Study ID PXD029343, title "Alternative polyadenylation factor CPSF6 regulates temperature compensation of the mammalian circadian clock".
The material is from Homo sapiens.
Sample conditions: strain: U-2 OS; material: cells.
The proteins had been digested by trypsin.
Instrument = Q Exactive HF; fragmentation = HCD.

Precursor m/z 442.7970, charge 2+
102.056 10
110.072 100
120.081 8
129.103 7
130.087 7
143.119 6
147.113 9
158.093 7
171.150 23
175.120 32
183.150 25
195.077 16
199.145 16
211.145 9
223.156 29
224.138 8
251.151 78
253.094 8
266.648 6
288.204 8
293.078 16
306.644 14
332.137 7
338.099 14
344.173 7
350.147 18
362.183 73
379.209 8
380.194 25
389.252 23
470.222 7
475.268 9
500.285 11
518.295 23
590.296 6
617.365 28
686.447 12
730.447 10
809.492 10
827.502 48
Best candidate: VVVVILDK
Certainty: good
PTMs: none; Calculated monoisotopic mass: 883.5743 Da; Error: +5.9 ppm; Share of listed intensity explained: 9%; Bond coverage: 2 of 7; Protein match: Mitotic spindle assembly checkpoint protein MAD2B (MAD2L2, Q9UI95); Organism: Homo sapiens
Labelled peaks: y1-18 129.103; y1-17 130.087; y1 147.113; a2 171.150; b2 199.145; y6 686.447